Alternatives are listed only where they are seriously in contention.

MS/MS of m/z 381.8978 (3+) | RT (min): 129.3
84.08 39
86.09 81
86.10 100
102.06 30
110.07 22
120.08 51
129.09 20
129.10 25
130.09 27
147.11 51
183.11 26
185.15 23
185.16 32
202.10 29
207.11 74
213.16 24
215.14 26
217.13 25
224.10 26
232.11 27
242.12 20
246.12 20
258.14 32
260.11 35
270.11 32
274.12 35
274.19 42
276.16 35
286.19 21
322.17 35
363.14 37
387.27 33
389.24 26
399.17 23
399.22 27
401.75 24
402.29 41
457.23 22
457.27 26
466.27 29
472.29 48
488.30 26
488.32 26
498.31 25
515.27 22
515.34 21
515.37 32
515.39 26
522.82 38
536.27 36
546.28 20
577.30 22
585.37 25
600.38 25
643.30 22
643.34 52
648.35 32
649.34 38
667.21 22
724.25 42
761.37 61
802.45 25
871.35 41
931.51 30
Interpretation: VLEGTEIVRK
Assignment confidence: secure
Explained intensity: 28%
Backbone bonds with an ion: 7 of 9
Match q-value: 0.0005
Protein match: Peptidyl-prolyl cis-trans isomerase (ppib.L, Q7SZ26)
Organism: Xenopus laevis
Residues the ladder does not order: T5-E6, V8-R9
Ion assignments: 147.11 (y1+) | 402.29 (y3+) | 515.37 (y4+) | 802.45 (y7+) | 401.75 (y7++) | 931.51 (y8+) | 466.27 (y8++) | 522.82 (y9++) | 213.16 (b2+) | 399.22 (b4+) | 129.10 (y1-H2O+) | 130.09 (y1-NH3+) | 286.19 (y2-NH3+) | 457.27 (y8-H2O++) | 185.16 (a2+) | 498.31 (int EIVR) | 84.08 (imm. K-NH3) | 86.09 (imm. L/I)

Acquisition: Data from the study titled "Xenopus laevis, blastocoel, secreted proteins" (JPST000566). Origin (species): Xenopus laevis. Proteins were cut into peptides with trypsin.